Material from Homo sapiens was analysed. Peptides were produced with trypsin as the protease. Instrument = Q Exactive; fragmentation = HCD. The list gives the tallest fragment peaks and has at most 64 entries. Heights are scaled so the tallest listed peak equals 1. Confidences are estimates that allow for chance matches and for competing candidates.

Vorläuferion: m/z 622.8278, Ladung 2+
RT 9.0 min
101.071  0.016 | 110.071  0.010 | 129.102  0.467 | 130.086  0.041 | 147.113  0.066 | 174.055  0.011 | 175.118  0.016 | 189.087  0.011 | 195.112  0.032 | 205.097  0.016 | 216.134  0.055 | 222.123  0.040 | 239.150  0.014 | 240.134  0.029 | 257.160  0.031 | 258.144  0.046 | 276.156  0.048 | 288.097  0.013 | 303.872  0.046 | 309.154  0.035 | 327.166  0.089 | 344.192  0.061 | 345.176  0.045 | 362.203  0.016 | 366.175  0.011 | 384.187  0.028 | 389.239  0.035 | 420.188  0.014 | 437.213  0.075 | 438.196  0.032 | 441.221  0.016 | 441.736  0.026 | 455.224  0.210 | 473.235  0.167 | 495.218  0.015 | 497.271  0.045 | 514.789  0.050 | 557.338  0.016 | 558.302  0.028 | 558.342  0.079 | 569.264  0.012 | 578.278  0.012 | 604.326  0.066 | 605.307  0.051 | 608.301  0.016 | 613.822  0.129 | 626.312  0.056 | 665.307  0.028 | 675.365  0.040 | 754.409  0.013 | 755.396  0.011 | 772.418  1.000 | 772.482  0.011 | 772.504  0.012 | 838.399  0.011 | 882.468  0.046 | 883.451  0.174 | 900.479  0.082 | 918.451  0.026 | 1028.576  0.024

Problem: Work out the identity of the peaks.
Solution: imm(Q) (101.071), y1-H2O (129.102), y1-NH3 (130.086), y1 (147.113), a2 (189.087), internal SK (216.134), internal KQ (257.160), y2-H2O (258.144), y2 (276.156), b3-H2O (327.166), internal SKQ (344.192), b3 (345.176), internal QPAS (384.187), y3 (389.239), y8-H2O++ (441.736), b4-H2O (455.224), b4 (473.235), internal PASQL (497.271), y9++ (514.789), y10++ (558.302), y5 (604.326), precursor-H2O++ (613.822), internal PASQLQ(+0.98) (626.312), y6 (675.365), y7-H2O (754.409), y7-NH3 (755.396), y7 (772.418), b8-H2O (838.399), y8-H2O (882.468), y8-NH3 (883.451), y8 (900.479), y9 (1028.576)

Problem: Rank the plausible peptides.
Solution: ESKQPASQLQ(+0.98)K
Conf.: 98%

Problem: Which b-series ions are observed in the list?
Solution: b3 and b4.

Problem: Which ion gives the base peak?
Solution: At m/z 772.418: y7, corresponding to the last 7 residues (PASQLQK), charge 1+.

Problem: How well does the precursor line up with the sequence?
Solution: The error is +0.2 ppm, given a calculated m/z of 622.8277.

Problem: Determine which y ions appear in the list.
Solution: y1, y2, y3, y5, y6, y7, y8, y9 and y10.